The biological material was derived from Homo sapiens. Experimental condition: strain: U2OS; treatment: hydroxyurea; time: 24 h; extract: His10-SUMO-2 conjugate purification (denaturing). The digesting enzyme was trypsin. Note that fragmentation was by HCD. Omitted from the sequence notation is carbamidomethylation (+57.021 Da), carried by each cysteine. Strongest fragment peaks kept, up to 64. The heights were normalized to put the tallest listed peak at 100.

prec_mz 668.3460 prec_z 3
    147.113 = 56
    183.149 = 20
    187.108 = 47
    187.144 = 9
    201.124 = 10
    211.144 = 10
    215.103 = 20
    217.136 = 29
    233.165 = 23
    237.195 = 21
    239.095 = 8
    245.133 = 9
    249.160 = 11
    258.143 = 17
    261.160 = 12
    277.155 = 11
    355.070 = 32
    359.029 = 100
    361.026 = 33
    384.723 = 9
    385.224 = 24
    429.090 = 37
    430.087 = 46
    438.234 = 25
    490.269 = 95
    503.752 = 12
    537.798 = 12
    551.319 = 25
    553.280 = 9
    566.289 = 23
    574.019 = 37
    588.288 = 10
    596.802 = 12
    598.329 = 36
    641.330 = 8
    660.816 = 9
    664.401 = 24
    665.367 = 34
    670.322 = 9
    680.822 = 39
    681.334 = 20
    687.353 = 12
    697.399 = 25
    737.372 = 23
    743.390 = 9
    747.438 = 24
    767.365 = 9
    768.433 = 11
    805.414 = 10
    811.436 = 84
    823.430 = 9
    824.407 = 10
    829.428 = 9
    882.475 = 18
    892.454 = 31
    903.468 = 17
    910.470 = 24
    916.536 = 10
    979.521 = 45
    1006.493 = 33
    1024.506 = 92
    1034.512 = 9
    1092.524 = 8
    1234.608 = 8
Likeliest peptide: DVTLHVSASNPAM(ox)LLYQK
Est. probability: 0.99
Modifications: oxidation on M13
Elemental formula: C88H143N23O28S
Cleavages seen: 12 of 17
Protein: Cysteine-rich protein 2-binding protein (KAT14, Q9H8E8)
Protein's organism: Homo sapiens
Order not shown by the fragments: D1-V2, T3-H5, S7-A8, Y16-Q17
Peaks accounted for:
    147.113 = 56 <y1>
    183.149 = 20 <?>
    187.108 = 47 <a2>
    187.144 = 9 <?>
    201.124 = 10 <internal VT>
    211.144 = 10 <?>
    215.103 = 20 <b2>
    217.136 = 29 <?>
    233.165 = 23 <?>
    237.195 = 21 <?>
    239.095 = 8 <?>
    245.133 = 9 <?>
    249.160 = 11 <internal LY-28>
    258.143 = 17 <y2-17>
    261.160 = 12 <?>
    277.155 = 11 <internal LY>
    355.070 = 32 <?>
    359.029 = 100 <?>
    361.026 = 33 <?>
    384.723 = 9 <?>
    385.224 = 24 <?>
    429.090 = 37 <?>
    430.087 = 46 <?>
    438.234 = 25 <y3>
    490.269 = 95 <y8(2+)>
    503.752 = 12 <b10-18(2+)>
    537.798 = 12 <?>
    551.319 = 25 <y4>
    553.280 = 9 <?>
    566.289 = 23 <b5>
    574.019 = 37 <?>
    588.288 = 10 <b12-17(2+)>
    596.802 = 12 <b12(2+)>
    598.329 = 36 <?>
    641.330 = 8 <?>
    660.816 = 9 <?>
    664.401 = 24 <y5>
    665.367 = 34 <b6>
    670.322 = 9 <b13(2+)>
    680.822 = 39 <?>
    681.334 = 20 <?>
    687.353 = 12 <?>
    697.399 = 25 <?>
    737.372 = 23 <?>
    743.390 = 9 <?>
    747.438 = 24 <y6-64>
    767.365 = 9 <?>
    768.433 = 11 <?>
    805.414 = 10 <b8-18>
    811.436 = 84 <y6>
    823.430 = 9 <b8>
    824.407 = 10 <?>
    829.428 = 9 <?>
    882.475 = 18 <y7>
    892.454 = 31 <b9-18>
    903.468 = 17 <?>
    910.470 = 24 <b9>
    916.536 = 10 <?>
    979.521 = 45 <y8>
    1006.493 = 33 <b10-18>
    1024.506 = 92 <b10>
    1034.512 = 9 <?>
    1092.524 = 8 <?>
    1234.608 = 8 <y11-17>